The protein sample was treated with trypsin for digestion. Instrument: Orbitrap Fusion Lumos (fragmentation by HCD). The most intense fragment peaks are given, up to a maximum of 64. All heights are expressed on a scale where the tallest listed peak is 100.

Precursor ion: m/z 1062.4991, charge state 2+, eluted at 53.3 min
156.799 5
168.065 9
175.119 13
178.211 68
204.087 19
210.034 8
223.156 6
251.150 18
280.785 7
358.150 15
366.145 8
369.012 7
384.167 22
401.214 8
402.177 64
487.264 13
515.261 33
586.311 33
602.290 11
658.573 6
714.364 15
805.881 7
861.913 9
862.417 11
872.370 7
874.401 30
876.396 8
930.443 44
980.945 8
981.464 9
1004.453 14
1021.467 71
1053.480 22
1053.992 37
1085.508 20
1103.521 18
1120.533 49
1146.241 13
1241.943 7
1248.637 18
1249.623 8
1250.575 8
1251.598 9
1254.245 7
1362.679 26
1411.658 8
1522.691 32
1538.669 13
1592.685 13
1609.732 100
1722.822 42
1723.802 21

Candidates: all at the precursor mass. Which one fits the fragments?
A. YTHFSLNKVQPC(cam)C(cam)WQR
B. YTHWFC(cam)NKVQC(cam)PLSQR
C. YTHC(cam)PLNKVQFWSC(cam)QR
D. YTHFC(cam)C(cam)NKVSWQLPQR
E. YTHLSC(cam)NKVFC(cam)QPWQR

Choose E, YTHLSC(cam)NKVFC(cam)QPWQR.

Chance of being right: 99%
Fragment matches: 1609.732 [y(12)+]; 1021.467 [y(7)+]; 402.177 [b(3)+]; 1120.533 [y(8)+]; 930.443 [y(14)++]; 1722.822 [y(13)+]; 1053.992 [p-NH3++]; 586.311 [y(4)+]; 515.261 [b(4)+]; 1522.691 [y(11)+]; 874.401 [y(6)+]; 1362.679 [y(10)+]; 384.167 [b(3)-H2O+]; 1053.480 [p-H2O++]; 1085.508 [b(9)-H2O+]; 1248.637 [y(9)+]; 1103.521 [b(9)+]; 251.150 [int(HL)]; 714.364 [y(5)+]; 1004.453 [b(8)+]; 487.264 [a(4)+]; 1592.685 [y(12)-NH3+]; 175.119 [y(1)+]; 1538.669 [b(12)+]; 862.417 [y(13)++ 13C]; 602.290 [b(5)+]; 861.913 [y(13)++]; 1250.575 [b(10)+]; 223.156 [int(HL-CO)]